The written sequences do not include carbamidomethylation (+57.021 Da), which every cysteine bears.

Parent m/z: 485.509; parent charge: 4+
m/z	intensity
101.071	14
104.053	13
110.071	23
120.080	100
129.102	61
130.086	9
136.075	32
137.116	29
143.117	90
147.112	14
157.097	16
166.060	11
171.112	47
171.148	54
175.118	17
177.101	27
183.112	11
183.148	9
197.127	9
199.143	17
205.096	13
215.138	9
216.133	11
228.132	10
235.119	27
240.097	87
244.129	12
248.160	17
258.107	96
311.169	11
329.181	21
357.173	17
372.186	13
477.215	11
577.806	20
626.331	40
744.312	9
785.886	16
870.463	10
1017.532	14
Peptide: AVVVGFDPHFSYMKLTK - firm
Modifications: none | Calculated mass: 1938.0073 Da | From protein: Glycerol-3-phosphate phosphatase (PGP, A6NDG6) | Taxon: Homo sapiens | Order taken from the database: A1-V2, G5-D7, S11-L15
Peak annotations:
  104.053 M immonium
  110.071 H immonium
  120.080 F immonium
  129.102 y1-H2O
  130.086 y1-NH3
  136.075 Y immonium
  143.117 a2
  147.112 y1
  157.097 internal VG
  171.112 b2
  171.148 internal VV-CO
  177.101 internal GF-CO
  197.127 internal LT-H2O
  199.143 internal VV
  205.096 internal GF
  215.138 internal LT
  235.119 internal PH
  248.160 y2
  577.806 y9 2+
  626.331 y10 2+
  785.886 y13 2+
  870.463 y7
  1017.532 y8

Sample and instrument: Sample from Homo sapiens. Recorded for this sample: material: cell lysate; method: SILAC, Q Exactive; silac pair: MCF-10A vs MCF-7. The digest was prepared with trypsin. Fragmentation: HCD.